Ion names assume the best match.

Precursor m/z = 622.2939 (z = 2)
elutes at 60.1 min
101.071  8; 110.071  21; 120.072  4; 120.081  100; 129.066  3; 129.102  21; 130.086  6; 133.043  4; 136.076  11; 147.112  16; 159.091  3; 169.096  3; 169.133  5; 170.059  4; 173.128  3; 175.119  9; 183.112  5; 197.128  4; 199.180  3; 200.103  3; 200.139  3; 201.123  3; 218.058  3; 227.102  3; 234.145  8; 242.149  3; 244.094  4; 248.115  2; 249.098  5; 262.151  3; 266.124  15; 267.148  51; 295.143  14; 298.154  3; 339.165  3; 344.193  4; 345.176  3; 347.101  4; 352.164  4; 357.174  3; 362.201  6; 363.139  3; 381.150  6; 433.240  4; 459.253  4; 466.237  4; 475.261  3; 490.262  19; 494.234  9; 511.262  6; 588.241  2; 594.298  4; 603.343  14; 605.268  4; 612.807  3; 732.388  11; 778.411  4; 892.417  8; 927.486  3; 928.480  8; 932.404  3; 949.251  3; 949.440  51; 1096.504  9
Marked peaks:
Imm-Q	101.071
Imm-F	120.081
int(GA)	129.066
y1-H2O	129.102
y1-NH3	130.086
Imm-C(cam)	133.043
y1	147.112
int(AQ)	200.103
int(GC(cam))	218.058
y2	234.145
int(LGA)	242.149
a2	267.148
b2	295.143
y3-H2O	344.193
y3-NH3	345.176
int(GC(cam)E)	347.101
b3	352.164
y3	362.201
y4	433.240
y5	490.262
y6	603.343
y7	732.388
y8	892.417
y9-NH3	932.404
y9	949.440
y10	1096.504
Peptide call: FFGC(cam)ELGAQSK
Confidence: high
Next best: none found
Molecular formula: C55H82N14O17S; Monoisotopic mass: 1242.5703 Da; Error: +2.4 ppm; Matched intensity: 67%; Bonds covered: 10 of 10; From protein: W2 domain-containing protein (AXG93_685s1060, A0A176WF14); Taxon: Marchantia polymorpha; Measured neutral mass: 1242.573 Da; Order not fixed by the main ion series: none

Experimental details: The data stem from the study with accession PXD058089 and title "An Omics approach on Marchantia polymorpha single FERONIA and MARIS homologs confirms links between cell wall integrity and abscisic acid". Sample: Marchantia polymorpha. Experimental condition: run type: fraction series; material: thallus with rhizoids; pooled conditions: Tak-1, Tak-2, Mpfer-1, Mpmri-1; extract: strong cation exchange fractionation; fraction: SCX fraction 8. Proteins were subjected to digestion with trypsin. Peptides were fragmented with HCD and the spectra were recorded on Q Exactive Plus.